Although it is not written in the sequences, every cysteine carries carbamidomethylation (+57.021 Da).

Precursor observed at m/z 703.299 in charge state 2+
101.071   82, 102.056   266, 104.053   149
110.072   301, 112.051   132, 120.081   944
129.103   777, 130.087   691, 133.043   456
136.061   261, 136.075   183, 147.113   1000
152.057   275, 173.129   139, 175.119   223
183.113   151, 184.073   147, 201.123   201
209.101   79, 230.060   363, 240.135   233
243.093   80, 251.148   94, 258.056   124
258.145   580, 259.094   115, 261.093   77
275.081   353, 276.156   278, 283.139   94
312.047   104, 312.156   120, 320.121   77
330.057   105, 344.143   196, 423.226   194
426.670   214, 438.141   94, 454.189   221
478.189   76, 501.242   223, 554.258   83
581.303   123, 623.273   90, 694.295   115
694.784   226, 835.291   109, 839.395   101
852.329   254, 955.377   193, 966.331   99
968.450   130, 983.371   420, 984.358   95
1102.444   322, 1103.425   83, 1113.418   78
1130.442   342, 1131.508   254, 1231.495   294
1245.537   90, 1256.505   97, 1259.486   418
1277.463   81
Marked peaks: 147.113 (y(1)) | 276.156 (y(2)) | 423.226 (y(3)) | 554.258 (y(4)) | 839.395 (y(6)) | 968.450 (y(7)) | 1131.508 (y(8)) | 1245.537 (y(9)) | 623.273 (y(9)²⁺) | 275.081 (b(2)) | 438.141 (b(3)) | 852.329 (b(6)) | 426.670 (b(6)²⁺) | 983.371 (b(7)) | 1130.442 (b(8)) | 1259.486 (b(9)) | 129.103 (y(1)-H2O) | 130.087 (y(1)-NH3) | 258.145 (y(2)-H2O) | 258.056 (b(2)-NH3) | 835.291 (b(6)-NH3) | 966.331 (b(7)-NH3) | 1113.418 (b(8)-NH3) | 133.043 (a(1)) | 955.377 (a(7)) | 1102.444 (a(8)) | 694.295 (p-H2O²⁺) | 694.784 (p-NH3²⁺) | 102.056 (imm E) | 104.053 (imm M) | 120.081 (imm F) | 136.075 (imm Y)
Possible sequences:
1. CNYEREMFEK (0.99)
Modifications: only the fixed ones
Bonds covered: 8 of 9
Organism: Caenorhabditis elegans
Precursor neutral mass: 1404.583 Da

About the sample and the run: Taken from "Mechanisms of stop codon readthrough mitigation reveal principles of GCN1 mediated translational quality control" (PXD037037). Species listed for the study: Caenorhabditis elegans and Homo sapiens. Protease: trypsin. The mass spectrometer used was Q Exactive HF, with HCD as the fragmentation method.